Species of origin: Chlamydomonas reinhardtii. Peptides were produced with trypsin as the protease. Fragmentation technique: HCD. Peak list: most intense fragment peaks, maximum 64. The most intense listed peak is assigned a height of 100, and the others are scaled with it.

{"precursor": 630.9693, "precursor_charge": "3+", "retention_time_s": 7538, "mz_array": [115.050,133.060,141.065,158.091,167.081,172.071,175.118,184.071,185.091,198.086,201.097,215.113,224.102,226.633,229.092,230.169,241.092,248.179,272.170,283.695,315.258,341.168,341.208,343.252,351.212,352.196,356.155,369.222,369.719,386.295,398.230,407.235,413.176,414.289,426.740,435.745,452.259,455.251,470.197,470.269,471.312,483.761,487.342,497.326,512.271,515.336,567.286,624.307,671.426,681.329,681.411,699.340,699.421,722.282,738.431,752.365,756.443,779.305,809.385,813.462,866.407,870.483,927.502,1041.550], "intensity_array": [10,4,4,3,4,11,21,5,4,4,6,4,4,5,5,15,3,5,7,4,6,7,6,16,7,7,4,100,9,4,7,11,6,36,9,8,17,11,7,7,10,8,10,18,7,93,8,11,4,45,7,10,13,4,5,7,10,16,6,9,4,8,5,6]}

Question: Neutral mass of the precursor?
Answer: 1889.886 Da, from (m/z − 1.00728) × 3.

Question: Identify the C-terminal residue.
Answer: Arginine, written R.

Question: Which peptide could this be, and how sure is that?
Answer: (tmt)-LATPSGGGGGGAGGDT(ph)PPR
Certainty: 0.99

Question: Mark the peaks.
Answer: 115.05 internal-GG | 158.09 y1-NH3 | 167.08 internal-PS-H2O | 172.07 internal-GGG | 175.12 y1 | 185.09 internal-PS | 226.63 y4-H3PO4++ | 229.09 internal-GGGG | 230.17 cleaved tag | 272.17 y2 | 315.26 a1 | 341.17 y7-H3PO4++ | 343.25 b1 | 351.21 y3-H2O | 352.20 y3-NH3 | 356.16 internal-PSGGG | 369.22 y3 | 386.30 a2 | 413.18 internal-PSGGGG | 414.29 b2 | 452.26 y4-H3PO4 | 487.34 a3 | 497.33 b3-H2O | 515.34 b3 | 567.29 y5-H3PO4 | 624.31 y6-H3PO4 | 671.43 a5 | 681.33 y7-H3PO4 | 681.41 b5-H2O | 699.42 b5 | 722.28 y6 | 738.43 b6-H2O | 752.37 y8-H3PO4 | 756.44 b6 | 779.31 y7 | 809.39 y9-H3PO4 | 813.46 b7 | 866.41 y10-H3PO4 | 870.48 b8 | 927.50 b9 | 1041.55 b11

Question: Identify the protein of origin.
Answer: Dynein regulatory complex subunit 7 (CHLRE_14g612700v5, A0A2K3CXC4), residues 1085 to 1103.

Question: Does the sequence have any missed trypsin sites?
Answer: No missed sites.

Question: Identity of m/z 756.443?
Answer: Ion: b6. m/z: 756.443. Corresponds to the first 6 residues (LATPSG), charge 1+.

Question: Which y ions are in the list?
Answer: y1, y2, y3, y6 and y7.